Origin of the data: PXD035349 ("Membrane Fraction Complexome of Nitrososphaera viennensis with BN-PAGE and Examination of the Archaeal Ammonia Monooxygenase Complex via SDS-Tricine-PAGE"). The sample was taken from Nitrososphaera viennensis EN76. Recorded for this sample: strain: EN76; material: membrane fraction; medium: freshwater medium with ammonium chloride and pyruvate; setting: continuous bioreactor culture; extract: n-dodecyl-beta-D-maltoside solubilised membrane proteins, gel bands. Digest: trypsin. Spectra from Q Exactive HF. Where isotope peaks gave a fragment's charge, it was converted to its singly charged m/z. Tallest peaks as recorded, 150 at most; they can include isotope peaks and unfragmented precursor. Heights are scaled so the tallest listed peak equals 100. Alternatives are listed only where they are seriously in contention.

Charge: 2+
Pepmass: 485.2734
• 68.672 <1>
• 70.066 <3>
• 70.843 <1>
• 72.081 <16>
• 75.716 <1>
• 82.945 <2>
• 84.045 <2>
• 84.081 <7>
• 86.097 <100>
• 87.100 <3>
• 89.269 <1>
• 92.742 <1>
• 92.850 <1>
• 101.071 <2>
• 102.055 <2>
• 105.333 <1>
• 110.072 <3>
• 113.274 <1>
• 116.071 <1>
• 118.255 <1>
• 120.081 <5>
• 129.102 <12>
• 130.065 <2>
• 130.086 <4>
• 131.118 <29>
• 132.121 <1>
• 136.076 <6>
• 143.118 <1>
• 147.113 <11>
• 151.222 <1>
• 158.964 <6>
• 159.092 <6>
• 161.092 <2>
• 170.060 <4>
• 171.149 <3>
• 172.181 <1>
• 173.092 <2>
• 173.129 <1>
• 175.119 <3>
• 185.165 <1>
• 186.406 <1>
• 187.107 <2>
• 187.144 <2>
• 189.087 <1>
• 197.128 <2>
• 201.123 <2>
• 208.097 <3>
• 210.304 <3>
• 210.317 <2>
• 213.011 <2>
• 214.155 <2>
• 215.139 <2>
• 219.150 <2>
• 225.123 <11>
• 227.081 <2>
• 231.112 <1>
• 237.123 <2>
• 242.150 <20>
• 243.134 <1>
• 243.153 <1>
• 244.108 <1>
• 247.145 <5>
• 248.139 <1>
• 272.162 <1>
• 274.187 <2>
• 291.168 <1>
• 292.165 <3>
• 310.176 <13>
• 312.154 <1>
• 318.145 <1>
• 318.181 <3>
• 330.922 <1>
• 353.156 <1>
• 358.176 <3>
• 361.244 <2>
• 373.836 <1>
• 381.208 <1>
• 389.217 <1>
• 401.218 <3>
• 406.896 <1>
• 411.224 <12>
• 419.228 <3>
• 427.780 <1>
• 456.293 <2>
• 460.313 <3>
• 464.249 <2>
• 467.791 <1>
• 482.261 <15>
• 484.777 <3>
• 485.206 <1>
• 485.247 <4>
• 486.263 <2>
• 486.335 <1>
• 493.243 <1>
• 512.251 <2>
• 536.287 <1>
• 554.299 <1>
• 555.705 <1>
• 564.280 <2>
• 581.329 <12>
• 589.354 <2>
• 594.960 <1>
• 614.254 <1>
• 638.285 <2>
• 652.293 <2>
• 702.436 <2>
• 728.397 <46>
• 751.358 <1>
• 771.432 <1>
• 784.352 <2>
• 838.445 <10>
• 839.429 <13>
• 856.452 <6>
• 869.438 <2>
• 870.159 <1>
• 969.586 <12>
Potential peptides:
* LQFVATYK - 0.99
Mods: none
Molecular formula: C47H72N10O12
Precursor error: -0.9 ppm
Matched intensity: 66%
Cleavages seen: 7 of 7
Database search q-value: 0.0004
Annotation: 147.113 (y1), 310.176 (y2), 411.224 (y3), 482.261 (y4), 581.329 (y5), 291.168 (y5++), 728.397 (y6), 856.452 (y7), 242.150 (b2), 389.217 (b3), 129.102 (y1-H2O), 130.086 (y1-NH3), 292.165 (y2-H2O), 464.249 (y4-H2O), 838.445 (y7-H2O), 839.429 (y7-NH3), 225.123 (b2-NH3), 214.155 (a2), 173.092 (internal AT), 219.150 (internal FV-CO), 247.145 (internal FV), 272.162 (internal VAT), 318.181 (internal FVA), 419.228 (internal FVAT), 72.081 (V immonium), 84.045 (Q-NH3 immonium), 84.081 (K-NH3 immonium), 86.097 (L/I immonium), 101.071 (Q immonium), 120.081 (F immonium), 136.076 (Y immonium), 87.100 (L/I immonium M+1), 243.153 (b2 M+1)